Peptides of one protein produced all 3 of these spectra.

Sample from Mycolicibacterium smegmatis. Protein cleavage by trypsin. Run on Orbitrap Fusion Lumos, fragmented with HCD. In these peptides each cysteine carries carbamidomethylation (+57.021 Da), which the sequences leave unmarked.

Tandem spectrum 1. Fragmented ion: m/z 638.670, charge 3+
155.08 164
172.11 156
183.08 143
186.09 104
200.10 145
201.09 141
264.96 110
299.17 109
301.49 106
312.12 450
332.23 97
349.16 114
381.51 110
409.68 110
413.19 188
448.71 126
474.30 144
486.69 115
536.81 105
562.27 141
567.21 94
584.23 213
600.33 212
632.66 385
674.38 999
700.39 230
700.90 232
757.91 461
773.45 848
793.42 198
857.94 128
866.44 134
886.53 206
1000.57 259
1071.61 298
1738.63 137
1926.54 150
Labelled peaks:
m/z 674.38: y7
m/z 773.45: y8
m/z 757.91: y15^2
m/z 312.12: b3-17
m/z 632.66: precursor-18^3
m/z 1071.61: y11
m/z 1000.57: y10
m/z 700.90: y14^2 isotope
m/z 700.39: y14^2
m/z 584.23: b6-18
m/z 600.33: y12^2
m/z 886.53: y9
m/z 793.42: y16^2
m/z 172.11: a2
m/z 200.10: b2
m/z 474.30: y5
m/z 183.08: b2-17
m/z 201.09: int AE
m/z 857.94: y17^2
m/z 299.17: int ANL
m/z 186.09: int AN
m/z 332.23: y3
Top hit: QAEADSLQANLVAEAAGKK [firm, 99%]

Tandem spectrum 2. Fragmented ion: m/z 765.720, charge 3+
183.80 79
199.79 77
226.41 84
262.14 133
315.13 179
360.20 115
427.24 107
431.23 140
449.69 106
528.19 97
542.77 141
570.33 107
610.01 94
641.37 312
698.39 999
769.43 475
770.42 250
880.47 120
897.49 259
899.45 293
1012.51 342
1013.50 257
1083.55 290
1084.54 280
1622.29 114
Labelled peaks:
m/z 698.39: y7
m/z 769.43: y8
m/z 1012.51: y10
m/z 641.37: y6
m/z 899.45: b8
m/z 1083.55: y11
m/z 1084.54: b10
m/z 897.49: y9
m/z 1013.50: b9
m/z 770.42: b7
m/z 315.13: int AEN
m/z 542.77: b10^2
m/z 431.23: y4
m/z 360.20: y3
m/z 570.33: b5
Top hit: LRAQTEAENAQADQAGPLANAR [firm, 99%]

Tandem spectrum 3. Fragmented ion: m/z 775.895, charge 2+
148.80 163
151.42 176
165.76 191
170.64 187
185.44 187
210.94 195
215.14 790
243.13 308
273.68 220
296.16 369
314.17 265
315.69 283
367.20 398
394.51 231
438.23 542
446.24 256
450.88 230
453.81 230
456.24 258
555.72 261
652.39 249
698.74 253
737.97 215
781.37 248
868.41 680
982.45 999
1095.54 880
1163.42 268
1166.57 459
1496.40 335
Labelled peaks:
m/z 982.45: y9
m/z 1095.54: y10
m/z 215.14: a2
m/z 868.41: y8
m/z 438.23: b5-18
m/z 1166.57: y11
m/z 367.20: b4-18
m/z 296.16: b3-18
m/z 243.13: b2
m/z 314.17: b3
m/z 456.24: b5
m/z 446.24: y4
m/z 781.37: y7
Top hit: EIAAALNSYTAEAAR [firm, 99%]

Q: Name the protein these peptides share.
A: Spfh domain/band 7 family protein, putative (MSMEG_1517, A0QSL1).

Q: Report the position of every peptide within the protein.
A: LRAQTEAENAQADQAGPLANAR (247-268), QAEADSLQANLVAEAAGKK (363-381), EIAAALNSYTAEAAR (411-425).

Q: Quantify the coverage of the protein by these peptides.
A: In residues: 56 of 526, or 11%.